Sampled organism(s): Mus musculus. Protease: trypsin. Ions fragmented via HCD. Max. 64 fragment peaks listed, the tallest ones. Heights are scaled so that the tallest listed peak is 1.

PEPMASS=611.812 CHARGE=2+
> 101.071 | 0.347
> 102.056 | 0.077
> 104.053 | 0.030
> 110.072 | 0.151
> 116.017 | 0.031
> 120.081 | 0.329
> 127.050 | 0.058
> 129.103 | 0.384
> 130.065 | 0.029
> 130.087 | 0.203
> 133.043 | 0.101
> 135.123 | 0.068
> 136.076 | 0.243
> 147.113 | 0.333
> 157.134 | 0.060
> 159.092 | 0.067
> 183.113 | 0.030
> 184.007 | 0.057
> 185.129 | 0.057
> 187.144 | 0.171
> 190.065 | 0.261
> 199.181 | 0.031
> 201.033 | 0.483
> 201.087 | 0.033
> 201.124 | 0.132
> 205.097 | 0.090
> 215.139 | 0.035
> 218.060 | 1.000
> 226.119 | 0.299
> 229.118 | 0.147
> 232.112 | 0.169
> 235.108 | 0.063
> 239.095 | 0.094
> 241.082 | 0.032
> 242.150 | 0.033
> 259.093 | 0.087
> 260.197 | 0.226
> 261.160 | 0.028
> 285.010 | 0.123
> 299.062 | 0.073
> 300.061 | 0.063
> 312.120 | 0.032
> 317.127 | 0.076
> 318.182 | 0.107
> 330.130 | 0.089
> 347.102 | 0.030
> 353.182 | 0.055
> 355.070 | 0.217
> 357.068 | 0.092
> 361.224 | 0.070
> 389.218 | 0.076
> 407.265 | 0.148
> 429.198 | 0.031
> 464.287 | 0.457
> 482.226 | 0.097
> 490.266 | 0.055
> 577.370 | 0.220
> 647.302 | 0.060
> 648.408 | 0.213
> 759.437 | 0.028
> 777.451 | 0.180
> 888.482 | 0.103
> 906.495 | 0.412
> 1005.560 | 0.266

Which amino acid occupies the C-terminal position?
Lysine, symbol K.

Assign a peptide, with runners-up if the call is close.
GC(cam)VEEALGFLK
Confidence in the match: 99%
Alternatives: nothing close

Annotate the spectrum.
147.113 -> y1 +K, 260.197 -> y2 +L, 407.265 -> y3 +F, 464.287 -> y4 +G, 577.370 -> y5 +L, 648.408 -> y6 +A, 777.451 -> y7 +E, 906.495 -> y8 +E, 1005.560 -> y9 +V, 218.060 -> b2 +GC(cam), 317.127 -> b3 +V, 129.103 -> y1-H2O, 130.087 -> y1-NH3, 759.437 -> y7-H2O, 888.482 -> y8-H2O, 190.065 -> a2, 157.134 -> int(AL-CO), 185.129 -> int(AL), 201.087 -> int(EA), 201.124 -> int(VE-CO), 205.097 -> int(GF), 229.118 -> int(VE), 241.082 -> int(EE-H2O), 242.150 -> int(ALG), 259.093 -> int(EE), 261.160 -> int(FL), 312.120 -> int(EEA-H2O), 318.182 -> int(LGF), 330.130 -> int(EEA), 389.218 -> int(ALGF), 429.198 -> int(VEEA), 102.056 -> imm E, 120.081 -> imm F, 133.043 -> imm C(cam)